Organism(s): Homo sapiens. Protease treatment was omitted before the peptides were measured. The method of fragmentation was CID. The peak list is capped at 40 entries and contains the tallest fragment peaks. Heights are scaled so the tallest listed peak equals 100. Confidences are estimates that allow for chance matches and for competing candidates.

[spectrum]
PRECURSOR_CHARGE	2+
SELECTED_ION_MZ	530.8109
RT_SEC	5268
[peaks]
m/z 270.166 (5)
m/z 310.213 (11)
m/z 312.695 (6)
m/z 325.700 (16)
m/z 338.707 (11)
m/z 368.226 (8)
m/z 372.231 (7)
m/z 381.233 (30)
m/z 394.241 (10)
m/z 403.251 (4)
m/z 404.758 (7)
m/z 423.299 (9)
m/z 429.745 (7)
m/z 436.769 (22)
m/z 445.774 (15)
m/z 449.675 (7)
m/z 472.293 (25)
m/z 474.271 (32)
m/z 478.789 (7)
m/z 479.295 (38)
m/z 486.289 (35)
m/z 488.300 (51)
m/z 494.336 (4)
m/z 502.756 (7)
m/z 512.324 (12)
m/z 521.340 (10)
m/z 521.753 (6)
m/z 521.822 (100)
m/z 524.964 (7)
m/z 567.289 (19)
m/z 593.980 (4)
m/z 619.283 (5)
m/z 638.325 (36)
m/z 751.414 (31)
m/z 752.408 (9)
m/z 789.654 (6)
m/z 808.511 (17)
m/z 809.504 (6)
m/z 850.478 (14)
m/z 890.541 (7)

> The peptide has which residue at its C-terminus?
Alanine (A).

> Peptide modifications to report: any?
No.

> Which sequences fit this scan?
LPVLASRAYA (firm, 99%)

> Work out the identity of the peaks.
310.213 (b3) | 404.758 (b8 2+) | 423.299 (b4) | 474.271 (y9 2+) | 486.289 (b9 2+) | 494.336 (b5) | 567.289 (y5) | 638.325 (y6) | 751.414 (y7) | 808.511 (b8) | 850.478 (y8)

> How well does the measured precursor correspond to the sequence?
The mass error is -0.4 ppm, as the calculated m/z is 530.8111.

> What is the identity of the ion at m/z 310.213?
m/z 310.213 is identified as b3, representing the first 3 residues (LPV), charge 1+.

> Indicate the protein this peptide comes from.
Tryptase beta-2 (TPSB2, P20231), residues 9 to 18 (not unique: other genes encoding it, 1).